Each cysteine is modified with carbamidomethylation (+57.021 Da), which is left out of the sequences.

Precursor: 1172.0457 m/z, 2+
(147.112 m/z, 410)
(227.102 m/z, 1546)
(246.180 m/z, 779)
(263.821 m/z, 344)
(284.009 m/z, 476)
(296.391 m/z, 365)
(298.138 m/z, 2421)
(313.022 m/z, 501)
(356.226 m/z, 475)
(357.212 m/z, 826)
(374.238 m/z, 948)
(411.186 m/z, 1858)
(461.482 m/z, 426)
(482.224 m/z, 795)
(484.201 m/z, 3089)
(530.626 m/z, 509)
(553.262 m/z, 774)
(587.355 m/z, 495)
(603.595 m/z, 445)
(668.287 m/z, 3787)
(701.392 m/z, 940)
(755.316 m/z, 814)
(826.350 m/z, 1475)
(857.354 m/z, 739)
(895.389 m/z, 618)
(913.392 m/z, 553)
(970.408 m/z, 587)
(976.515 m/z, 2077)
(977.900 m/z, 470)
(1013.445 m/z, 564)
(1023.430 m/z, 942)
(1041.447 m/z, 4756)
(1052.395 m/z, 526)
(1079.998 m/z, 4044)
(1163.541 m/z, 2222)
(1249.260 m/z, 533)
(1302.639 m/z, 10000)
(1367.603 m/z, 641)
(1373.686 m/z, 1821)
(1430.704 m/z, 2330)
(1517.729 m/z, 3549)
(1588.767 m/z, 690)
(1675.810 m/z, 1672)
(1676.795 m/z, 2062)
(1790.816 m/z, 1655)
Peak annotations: 147.112 [y1 +K], 246.180 [y2 +V], 374.238 [y3 +Q], 587.355 [y5 +NV], 701.392 [y6 +N], 976.515 [y8 +FQ], 1302.639 [y11 +PND], 1373.686 [y12 +A], 1430.704 [y13 +G], 1517.729 [y14 +S], 1588.767 [y15 +A], 1675.810 [y16 +S], 1790.816 [y17 +D], 1079.998 [y21++], 411.186 [b4], 482.224 [b5 +A], 553.262 [b6 +A], 668.287 [b7 +D], 755.316 [b8 +S], 826.350 [b9 +A], 913.392 [b10 +S], 970.408 [b11 +G], 1041.447 [b12 +A], 356.226 [y3-H2O], 357.212 [y3-NH3], 1023.430 [b12-H2O], 1013.445 [a12], 1163.541 [precursor-NH3++], 227.102 [int. PE], 298.138 [int. PEA], 484.201 [int. PEAAD]
Leading candidate: PSPEAADSASGAPNDFQNNVQVK, 0.99
PTMs: none
Molecular formula: C98H151N29O38
Monoisotopic mass: 2342.0775 Da
Error: -0.3 ppm
Matched intensity: 87%
Bonds covered: 16 of 22
Source protein: Protein OS-9 (OS9, Q13438)
Residues whose order the peaks leave open: P1-S2, P3-E4, P13-D15, F16-Q17, N19-V20

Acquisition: The sample was prepared from Homo sapiens. Fragmented by HCD.